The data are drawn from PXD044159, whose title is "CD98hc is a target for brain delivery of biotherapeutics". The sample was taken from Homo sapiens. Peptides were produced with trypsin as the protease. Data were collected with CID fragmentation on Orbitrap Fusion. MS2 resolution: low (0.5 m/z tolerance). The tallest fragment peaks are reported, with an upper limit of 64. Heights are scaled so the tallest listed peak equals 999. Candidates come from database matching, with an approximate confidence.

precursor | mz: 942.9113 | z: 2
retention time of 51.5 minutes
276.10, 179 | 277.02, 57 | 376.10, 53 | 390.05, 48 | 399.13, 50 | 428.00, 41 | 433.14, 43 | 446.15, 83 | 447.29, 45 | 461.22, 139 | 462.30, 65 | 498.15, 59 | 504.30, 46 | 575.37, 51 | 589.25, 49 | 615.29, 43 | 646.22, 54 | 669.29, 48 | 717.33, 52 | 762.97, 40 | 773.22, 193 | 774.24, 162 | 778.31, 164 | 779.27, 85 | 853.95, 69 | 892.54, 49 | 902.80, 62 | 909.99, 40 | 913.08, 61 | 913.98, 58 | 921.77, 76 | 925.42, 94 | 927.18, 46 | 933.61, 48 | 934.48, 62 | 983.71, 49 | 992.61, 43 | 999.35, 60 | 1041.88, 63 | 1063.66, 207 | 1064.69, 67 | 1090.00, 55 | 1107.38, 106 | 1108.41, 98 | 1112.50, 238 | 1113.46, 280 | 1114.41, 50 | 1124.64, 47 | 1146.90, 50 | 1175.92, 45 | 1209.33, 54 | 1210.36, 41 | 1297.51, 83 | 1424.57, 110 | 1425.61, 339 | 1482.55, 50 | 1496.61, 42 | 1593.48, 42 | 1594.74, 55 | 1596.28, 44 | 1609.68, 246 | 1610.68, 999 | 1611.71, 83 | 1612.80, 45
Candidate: (+229.16)-C(+57.02)APGYYGNPSQGQPC(+57.02) [0.99]
PTMs: a TMT 6/10/11-plex tag on the N-terminus, carbamidomethylation on C1 and carbamidomethylation on C15
Chemical formula: C77[13C]4H118N21[15N]O26S2
Calculated mass: 1883.8134 Da
Bonds covered: 6 of 14
Protein match: Basement membrane-specific heparan sulfate proteoglycan core protein (HSPG2, P98160)
Precursor neutral mass: 1883.808 Da
Fragment assignments:
- y2, 276.10
- y5, 589.25
- y7, 773.22
- y10, 1107.38
- b1, 390.05
- b4, 615.29
- b5, 778.31
- b8, 1112.50
- b13, 1609.68
- a2, 433.14
- b2 or y4, 461.22
- y13 or b11, 1424.57
- b5 isotope, 779.27